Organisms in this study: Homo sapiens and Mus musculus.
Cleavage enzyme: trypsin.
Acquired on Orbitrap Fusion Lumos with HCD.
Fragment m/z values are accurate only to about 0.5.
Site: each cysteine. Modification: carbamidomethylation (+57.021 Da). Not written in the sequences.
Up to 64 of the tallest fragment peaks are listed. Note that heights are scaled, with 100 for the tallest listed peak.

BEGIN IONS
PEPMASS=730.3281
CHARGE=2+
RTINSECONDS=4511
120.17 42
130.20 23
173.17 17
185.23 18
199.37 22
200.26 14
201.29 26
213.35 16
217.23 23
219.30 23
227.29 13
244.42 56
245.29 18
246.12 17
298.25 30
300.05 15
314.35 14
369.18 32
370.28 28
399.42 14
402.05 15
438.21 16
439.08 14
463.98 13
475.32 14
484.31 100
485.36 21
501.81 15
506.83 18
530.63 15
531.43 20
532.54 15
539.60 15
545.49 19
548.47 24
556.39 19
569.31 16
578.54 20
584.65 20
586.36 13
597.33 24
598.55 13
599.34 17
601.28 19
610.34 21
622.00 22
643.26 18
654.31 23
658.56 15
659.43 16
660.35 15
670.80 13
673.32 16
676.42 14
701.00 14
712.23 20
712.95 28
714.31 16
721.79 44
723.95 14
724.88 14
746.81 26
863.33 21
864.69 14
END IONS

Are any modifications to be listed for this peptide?
Yes. The peptide carries the following: cyclisation to pyroglutamate on the N-terminus.

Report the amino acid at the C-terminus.
K, lysine.

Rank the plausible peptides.
1) (pyro)-QWADIGFQGDDPK - very high

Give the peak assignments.
- immonium F, 120.17
- y1-NH3, 130.20
- y2, 244.42
- b2, 298.25
- b3, 369.18
- b4, 484.31
- b4 M+1, 485.36
- y5, 531.43
- a5, 569.31
- b5, 597.33
- b6, 654.31
- y6, 659.43
- precursor-H2O(2+), 721.79
- y8, 863.33

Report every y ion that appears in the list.
y2, y5, y6 and y8.

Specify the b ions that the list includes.
b2, b3, b4, b5 and b6.

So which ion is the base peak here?
That's b4 at m/z 484.31, in other words the first 4 residues (QWAD), charge 1+.

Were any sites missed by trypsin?
No, none.